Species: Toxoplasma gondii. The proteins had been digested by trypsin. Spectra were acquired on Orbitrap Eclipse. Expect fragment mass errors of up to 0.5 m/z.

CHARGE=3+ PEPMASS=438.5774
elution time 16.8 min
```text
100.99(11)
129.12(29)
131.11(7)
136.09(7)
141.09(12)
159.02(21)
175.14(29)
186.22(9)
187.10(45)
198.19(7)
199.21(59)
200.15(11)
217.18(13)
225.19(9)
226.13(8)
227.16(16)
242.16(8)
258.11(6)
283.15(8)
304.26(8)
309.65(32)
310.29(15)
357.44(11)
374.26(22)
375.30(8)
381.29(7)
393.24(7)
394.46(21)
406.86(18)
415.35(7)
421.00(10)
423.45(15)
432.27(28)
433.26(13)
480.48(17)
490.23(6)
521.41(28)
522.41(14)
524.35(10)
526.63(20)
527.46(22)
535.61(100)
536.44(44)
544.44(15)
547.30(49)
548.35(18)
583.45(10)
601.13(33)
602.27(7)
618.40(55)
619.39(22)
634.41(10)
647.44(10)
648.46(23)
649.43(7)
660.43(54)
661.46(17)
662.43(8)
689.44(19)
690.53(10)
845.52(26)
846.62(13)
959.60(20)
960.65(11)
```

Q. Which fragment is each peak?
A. y1 +R at 175.14; y2 +E at 304.26; y3 +Q at 432.27; y4 +D at 547.30; y5 +I at 660.43; y7 +GK at 845.52; y7(2+) at 423.45; y8 +N at 959.60; y8(2+) at 480.48; y9(2+) +Q at 544.44; y10(2+) +L at 601.13; b2 +LL at 227.16; y3-NH3 at 415.35; a2 at 199.21; y4+i at 548.35; y5+i at 661.46; y7+i at 846.62; y8+i at 960.65

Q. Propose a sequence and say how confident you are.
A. LLQNGKIDQER [almost certain, 99%]

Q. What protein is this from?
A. Uncharacterized protein (TGME49_316255, S8GBG4), residues 66 to 76.

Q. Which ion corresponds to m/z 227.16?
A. What appears at m/z 227.16 is b2, namely the first 2 residues (LL), charge 1+.

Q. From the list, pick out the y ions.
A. y1, y2, y3, y4, y5, y7, y8, y9 and y10.

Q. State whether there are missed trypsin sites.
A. Yes; the enzyme missed 1, after K6.